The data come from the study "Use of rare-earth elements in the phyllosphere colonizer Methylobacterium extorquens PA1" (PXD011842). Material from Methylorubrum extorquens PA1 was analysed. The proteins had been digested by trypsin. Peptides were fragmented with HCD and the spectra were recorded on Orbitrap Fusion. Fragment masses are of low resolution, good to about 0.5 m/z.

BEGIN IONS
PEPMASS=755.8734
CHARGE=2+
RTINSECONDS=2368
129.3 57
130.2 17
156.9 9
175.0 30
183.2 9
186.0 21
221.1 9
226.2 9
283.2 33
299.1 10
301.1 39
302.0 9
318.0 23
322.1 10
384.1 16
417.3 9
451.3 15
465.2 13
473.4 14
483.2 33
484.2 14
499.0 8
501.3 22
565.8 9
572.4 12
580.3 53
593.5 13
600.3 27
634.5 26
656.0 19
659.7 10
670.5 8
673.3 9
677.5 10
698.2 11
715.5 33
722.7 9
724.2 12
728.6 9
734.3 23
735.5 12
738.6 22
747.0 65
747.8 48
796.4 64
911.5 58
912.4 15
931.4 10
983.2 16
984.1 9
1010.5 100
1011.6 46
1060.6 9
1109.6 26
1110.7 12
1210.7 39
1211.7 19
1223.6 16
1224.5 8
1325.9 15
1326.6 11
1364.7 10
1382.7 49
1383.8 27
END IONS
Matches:
* KGDTVVDTDEYIR | 0.99
PTMs: none; Molecular formula: C64H103N17O25; Monoisotopic mass: 1509.7311 Da; Error: +0.8 ppm; Share of listed intensity explained: 63%; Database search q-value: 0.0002; Observed mass: 1509.732 Da; Residues whose order the peaks leave open: G2-D3, T8-D9
Fragment annotation: 1010.5 y8 | 747.0 precursor-18^2 | 796.4 y6 | 911.5 y7 | 580.3 y4 | 1382.7 y12 | 1011.6 y8 13C | 1210.7 y10 | 301.1 b3 | 283.2 b3-18 | 483.2 b5-18 | 715.5 b7 | 175.0 y1 | 600.3 b6 | 1383.8 y12 13C | 1109.6 y9 | 501.3 b5 | 1211.7 y10 13C | 1223.6 b11 | 384.1 b4-18 | 912.4 y7 13C | 451.3 y3 | 473.4 a5 | 1110.7 y9 13C | 572.4 a6 | 1364.7 y12-18 | 931.4 b9 | 1060.6 b10 | 1224.5 b11 13C